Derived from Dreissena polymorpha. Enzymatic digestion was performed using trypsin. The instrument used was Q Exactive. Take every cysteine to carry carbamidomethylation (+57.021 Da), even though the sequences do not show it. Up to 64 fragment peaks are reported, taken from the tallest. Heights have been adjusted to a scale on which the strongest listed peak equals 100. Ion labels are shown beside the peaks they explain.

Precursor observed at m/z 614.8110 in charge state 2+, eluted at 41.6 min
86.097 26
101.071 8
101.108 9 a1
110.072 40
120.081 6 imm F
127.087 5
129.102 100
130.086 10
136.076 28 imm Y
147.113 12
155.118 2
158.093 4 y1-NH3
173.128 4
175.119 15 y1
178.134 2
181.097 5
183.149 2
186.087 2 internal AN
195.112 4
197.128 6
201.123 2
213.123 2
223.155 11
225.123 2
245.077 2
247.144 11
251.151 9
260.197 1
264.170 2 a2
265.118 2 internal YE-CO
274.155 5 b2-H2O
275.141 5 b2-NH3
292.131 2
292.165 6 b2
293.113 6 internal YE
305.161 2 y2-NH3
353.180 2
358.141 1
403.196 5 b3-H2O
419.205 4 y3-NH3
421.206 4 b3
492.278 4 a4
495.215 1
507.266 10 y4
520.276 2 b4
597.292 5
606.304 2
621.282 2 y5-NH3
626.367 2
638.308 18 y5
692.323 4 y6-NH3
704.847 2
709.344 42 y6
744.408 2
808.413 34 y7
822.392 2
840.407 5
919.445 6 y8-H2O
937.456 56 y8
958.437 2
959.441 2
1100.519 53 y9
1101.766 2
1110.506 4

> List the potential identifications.
1) KYEVAMANFR (0.99)

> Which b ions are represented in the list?
b2, b3 and b4.